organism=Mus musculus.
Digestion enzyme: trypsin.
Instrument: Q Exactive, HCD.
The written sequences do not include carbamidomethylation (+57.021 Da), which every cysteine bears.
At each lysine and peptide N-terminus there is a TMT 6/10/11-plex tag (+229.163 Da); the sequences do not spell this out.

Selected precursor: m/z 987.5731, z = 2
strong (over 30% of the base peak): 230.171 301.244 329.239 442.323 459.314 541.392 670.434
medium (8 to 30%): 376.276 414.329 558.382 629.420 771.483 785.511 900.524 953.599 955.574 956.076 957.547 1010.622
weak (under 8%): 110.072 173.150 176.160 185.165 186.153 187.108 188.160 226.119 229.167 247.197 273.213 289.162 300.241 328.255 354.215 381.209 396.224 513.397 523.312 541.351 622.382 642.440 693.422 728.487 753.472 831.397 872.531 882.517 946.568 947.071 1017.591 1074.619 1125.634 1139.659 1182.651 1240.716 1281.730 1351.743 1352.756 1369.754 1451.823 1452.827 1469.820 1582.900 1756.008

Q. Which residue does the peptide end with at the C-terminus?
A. K, lysine.

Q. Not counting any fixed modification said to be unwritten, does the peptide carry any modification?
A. Yes, it has oxidation on M14.

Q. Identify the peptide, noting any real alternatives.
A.
- VLVETEGPAGVAVM[Oxidation]K	0.99

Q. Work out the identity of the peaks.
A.
230.171,intact tag
329.239,b1
442.323,b2
301.244,a1
459.314,y2-CH4SO
541.392,b3
670.434,b4
956.076,parent-CH4SO++ M+1
376.276,y1
629.420,y4-CH4SO
955.574,parent-CH4SO++
900.524,b6
1010.622,y9-CH4SO
558.382,y3-CH4SO
771.483,b5
957.547,b7
953.599,y8-CH4SO
785.511,y6-CH4SO
414.329,a2
513.397,a3
1240.716,y11-CH4SO
1369.754,y12-CH4SO
728.487,y5-CH4SO
523.312,y2
882.517,b6-H2O
1281.730,b11
693.422,y4
872.531,a6
1182.651,b10
1352.756,b12
226.119,internal-GPA
642.440,a4
396.224,internal-PAGVA
622.382,y3
753.472,b5-H2O
1139.659,y10-CH4SO
1125.634,b9
1017.591,y8
1074.619,y9
1451.823,b13

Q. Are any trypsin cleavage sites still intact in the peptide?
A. No missed sites.

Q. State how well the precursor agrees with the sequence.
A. Error +2.2 ppm vs. calculated m/z 987.5709.